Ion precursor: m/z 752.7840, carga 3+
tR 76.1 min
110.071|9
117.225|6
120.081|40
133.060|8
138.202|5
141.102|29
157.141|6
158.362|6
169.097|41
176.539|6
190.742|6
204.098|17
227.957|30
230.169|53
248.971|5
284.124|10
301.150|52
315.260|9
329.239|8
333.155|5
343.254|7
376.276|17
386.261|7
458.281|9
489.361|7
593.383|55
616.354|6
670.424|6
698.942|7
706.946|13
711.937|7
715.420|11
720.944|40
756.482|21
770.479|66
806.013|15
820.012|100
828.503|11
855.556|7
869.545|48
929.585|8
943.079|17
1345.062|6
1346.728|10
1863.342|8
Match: [TMT6plex]-VETGVLK[TMT6plex]PGTVVVFAPAN, secure, 99%
Taxon: Drosophila melanogaster; Observed mass: 2255.330 Da; Order not fixed by the main ion series: T3-G4, P8-G9
Fragment ions:
820.012 b12++
770.479 b11++
593.383 b7++
230.169 tag ion
301.150 y3
869.545 b13++
169.097 internal-AP
720.944 b10++
120.081 immonium F
141.102 internal-AP-CO
204.098 y2
943.079 b14++
715.420 b5
828.503 b6
284.124 y3-NH3
458.281 b2
133.060 y1
329.239 b1
711.937 b10-H2O++
616.354 b4
670.424 b9++

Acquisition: Sample organism: Drosophila melanogaster. Sample conditions: material: embryos; time: 18-24 h after egg laying; extract: anti-HA immunoprecipitation; mixed conditions: BRWD3-HA IP and Oregon-R control IP, 3 replicates each. Proteolysis: trypsin. Measured on Orbitrap Fusion (HCD).